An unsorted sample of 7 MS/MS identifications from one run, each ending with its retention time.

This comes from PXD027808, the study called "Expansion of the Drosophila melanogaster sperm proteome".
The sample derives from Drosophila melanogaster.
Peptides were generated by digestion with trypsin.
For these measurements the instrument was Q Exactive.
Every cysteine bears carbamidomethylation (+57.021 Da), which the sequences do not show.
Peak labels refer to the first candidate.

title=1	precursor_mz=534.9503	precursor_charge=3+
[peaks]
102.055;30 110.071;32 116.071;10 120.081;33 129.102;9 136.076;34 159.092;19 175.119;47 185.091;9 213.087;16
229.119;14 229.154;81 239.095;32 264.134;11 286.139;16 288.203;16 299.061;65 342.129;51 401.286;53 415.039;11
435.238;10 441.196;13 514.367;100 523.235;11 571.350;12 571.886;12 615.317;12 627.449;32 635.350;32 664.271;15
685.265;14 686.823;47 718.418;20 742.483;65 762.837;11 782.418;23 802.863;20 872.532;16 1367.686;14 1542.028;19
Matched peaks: 175.119 -> y1; 288.203 -> y2; 401.286 -> y3; 514.367 -> y4; 627.449 -> y5; 742.483 -> y6; 264.134 -> a2; 342.129 -> int PDE; 441.196 -> int PDEV; 685.265 -> int PDEVED; 102.055 -> E immonium; 136.076 -> Y immonium
Candidate: QYPDEVEDILLLR (prob. 99%)
Retention time: 86.1 min

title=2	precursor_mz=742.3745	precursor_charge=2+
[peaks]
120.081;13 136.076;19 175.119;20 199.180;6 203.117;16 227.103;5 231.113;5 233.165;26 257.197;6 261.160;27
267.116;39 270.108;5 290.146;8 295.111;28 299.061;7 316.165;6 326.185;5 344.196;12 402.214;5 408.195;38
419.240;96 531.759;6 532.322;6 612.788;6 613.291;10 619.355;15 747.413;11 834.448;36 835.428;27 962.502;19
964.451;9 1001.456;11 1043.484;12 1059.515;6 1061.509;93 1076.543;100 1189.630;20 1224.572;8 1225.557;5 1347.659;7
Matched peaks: 175.119 -> y1; 419.240 -> y3; 532.322 -> y4; 619.355 -> y5; 747.413 -> y6; 834.448 -> y7; 962.502 -> y8; 1076.543 -> y9; 1189.630 -> y10; 295.111 -> b2; 408.195 -> b3; 402.214 -> y3-NH3; 1059.515 -> y9-NH3; 231.113 -> b2-CH4SO; 344.196 -> b3-CH4SO; 267.116 -> a2; 233.165 -> int FI-CO; 261.160 -> int FI; 120.081 -> F immonium
Candidate: M(ox)FINQSQSIPFR (prob. 99%)
Retention time: 62.4 min

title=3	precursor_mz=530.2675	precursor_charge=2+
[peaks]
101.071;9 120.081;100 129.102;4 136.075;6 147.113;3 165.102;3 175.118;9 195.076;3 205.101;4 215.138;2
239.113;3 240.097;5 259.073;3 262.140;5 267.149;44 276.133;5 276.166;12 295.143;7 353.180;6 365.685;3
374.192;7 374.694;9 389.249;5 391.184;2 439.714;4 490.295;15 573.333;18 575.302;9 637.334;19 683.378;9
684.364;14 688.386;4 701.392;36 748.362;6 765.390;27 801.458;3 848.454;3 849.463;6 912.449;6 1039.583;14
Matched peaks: 175.118 -> y1; 276.166 -> y2; 389.249 -> y3; 490.295 -> y4; 637.334 -> y5; 765.390 -> y6; 912.449 -> y7; 295.143 -> b2; 573.333 -> y5-CH4SO; 701.392 -> y6-CH4SO; 748.362 -> y6-NH3; 374.192 -> y6-H2O++; 848.454 -> y7-CH4SO; 267.149 -> a2; 215.138 -> int TL; 276.133 -> int FQ; 101.071 -> Q immonium; 120.081 -> F immonium
Candidate: FFQM(ox)TLTR (prob. 99%)
Retention time: 53.4 min

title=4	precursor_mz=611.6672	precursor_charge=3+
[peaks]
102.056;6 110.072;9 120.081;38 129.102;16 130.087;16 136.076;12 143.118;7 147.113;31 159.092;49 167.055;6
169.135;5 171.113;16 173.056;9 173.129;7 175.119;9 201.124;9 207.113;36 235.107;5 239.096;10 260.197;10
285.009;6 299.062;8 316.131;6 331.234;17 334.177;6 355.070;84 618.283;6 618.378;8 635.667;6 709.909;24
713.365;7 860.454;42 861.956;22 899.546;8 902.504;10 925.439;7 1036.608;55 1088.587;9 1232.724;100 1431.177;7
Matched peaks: 147.113 -> y1; 260.197 -> y2; 331.234 -> y3; 899.546 -> y8; 1036.608 -> y9; 1232.724 -> y11; 709.909 -> y12++; 860.454 -> y15++; 171.113 -> b2; 129.102 -> y1-H2O; 130.087 -> y1-NH3; 143.118 -> a2; 173.056 -> int GD; 316.131 -> int EW; 102.056 -> E immonium; 110.072 -> H immonium; 159.092 -> W immonium
Candidate: IGDEWPVHLDQLVALK (prob. 99%)
Retention time: 85.8 min

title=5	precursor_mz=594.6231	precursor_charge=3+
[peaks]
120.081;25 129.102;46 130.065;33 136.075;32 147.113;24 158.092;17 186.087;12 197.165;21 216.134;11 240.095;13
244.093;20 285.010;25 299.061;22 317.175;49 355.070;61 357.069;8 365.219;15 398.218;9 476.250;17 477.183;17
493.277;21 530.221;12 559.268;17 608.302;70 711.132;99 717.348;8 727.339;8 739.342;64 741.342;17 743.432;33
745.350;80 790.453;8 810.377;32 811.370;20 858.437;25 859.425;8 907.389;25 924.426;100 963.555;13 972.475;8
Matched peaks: 147.113 -> y1; 365.219 -> y3; 493.277 -> y4; 608.302 -> y5; 739.342 -> y6; 810.377 -> y7; 924.426 -> y8; 216.134 -> b2; 559.268 -> b5; 745.350 -> b6; 858.437 -> b7; 972.475 -> b8; 129.102 -> y1-H2O; 476.250 -> y4-NH3; 907.389 -> y8-NH3; 727.339 -> b6-H2O; 158.092 -> int NA-CO; 186.087 -> int NA; 244.093 -> int DQ; 530.221 -> int VDEW; 120.081 -> F immonium
Candidate: SKVDEWINAMDQFAK (prob. 99%)
Retention time: 84.7 min

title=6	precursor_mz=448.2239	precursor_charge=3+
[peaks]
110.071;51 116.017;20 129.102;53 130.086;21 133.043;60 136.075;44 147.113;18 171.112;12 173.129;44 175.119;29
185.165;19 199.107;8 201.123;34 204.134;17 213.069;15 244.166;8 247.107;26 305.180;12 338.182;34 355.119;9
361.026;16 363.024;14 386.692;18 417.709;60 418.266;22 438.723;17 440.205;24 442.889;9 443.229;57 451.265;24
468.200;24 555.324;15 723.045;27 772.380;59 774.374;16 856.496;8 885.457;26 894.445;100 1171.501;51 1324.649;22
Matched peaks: 147.113 -> y1; 204.134 -> y2; 305.180 -> y3; 418.266 -> y4; 555.324 -> y5; 772.380 -> y7; 386.692 -> y7++; 885.457 -> y8; 443.229 -> y8++; 129.102 -> y1-H2O; 130.086 -> y1-NH3; 201.123 -> y4-NH3++; 133.043 -> a1; 355.119 -> int GCH; 468.200 -> int IGCH; 110.071 -> H immonium
Candidate: CPTVIGCHLTGK (prob. 99%)
Retention time: 45.8 min

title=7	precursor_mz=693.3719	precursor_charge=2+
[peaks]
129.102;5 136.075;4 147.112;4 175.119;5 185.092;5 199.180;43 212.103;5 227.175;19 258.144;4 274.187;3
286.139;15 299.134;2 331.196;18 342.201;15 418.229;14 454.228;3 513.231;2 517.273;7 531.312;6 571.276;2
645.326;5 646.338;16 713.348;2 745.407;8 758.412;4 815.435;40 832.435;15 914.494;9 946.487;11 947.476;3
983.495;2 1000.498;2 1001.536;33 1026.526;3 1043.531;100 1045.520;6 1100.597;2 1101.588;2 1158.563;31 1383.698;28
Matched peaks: 175.119 -> y1; 274.187 -> y2; 517.273 -> y5; 645.326 -> y6; 758.412 -> y7; 815.435 -> y8; 914.494 -> y9; 1001.536 -> y10; 1100.597 -> y11; 286.139 -> b3; 454.228 -> b5-H2O; 258.144 -> a3
Candidate: GDIVSVGLQGGEVR (prob. 99%)
Likely interfering peptide: LLDPNSVDLSPSK (2+, m/z 692.87): 147.112 -> y1; 227.175 -> b2; 331.196 -> y3; 342.201 -> b3; 418.229 -> y4; 531.312 -> y5; 646.338 -> y6; 745.407 -> y7; 832.435 -> y8; 946.487 -> y9; 1043.531 -> y10; 1158.563 -> y11
Retention time: 59.0 min